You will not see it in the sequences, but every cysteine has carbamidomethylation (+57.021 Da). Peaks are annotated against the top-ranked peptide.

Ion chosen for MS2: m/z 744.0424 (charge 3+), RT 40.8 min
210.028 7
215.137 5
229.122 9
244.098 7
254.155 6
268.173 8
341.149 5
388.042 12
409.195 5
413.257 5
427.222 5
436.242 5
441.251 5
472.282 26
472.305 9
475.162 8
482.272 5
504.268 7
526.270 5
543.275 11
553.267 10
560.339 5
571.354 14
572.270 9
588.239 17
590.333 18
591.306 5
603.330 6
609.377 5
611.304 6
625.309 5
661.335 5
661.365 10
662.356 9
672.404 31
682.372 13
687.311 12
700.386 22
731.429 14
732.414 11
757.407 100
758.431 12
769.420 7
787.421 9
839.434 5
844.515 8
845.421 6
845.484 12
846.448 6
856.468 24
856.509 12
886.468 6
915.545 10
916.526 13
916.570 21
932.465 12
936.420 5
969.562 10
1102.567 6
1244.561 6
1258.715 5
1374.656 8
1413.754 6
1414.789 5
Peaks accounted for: {"504.268": "y4", "603.330": "y5", "700.386": "y6", "757.407": "y7", "856.468": "y8", "969.562": "y9", "475.162": "b5", "588.239": "b6", "687.311": "b7", "1374.656": "b14", "682.372": "y6-H2O"}
Rank 1: GGCEAIVDTGTSLLVGPVEEVK [90%]
Modifications: only the fixed ones | Elemental formula: C95H160N24O35S | Precursor mass error: -6.5 ppm | Bonds covered: 9 of 21 | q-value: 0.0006 | Observed mass: 2229.105 Da

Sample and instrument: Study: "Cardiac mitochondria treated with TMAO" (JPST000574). This one is from Mus musculus. Sample details: run type: fraction series; material: cardiac mitochondria; extract: SDS-PAGE in-gel tryptic digest. The proteins were cleaved with trypsin. These spectra were measured on TripleTOF 5600.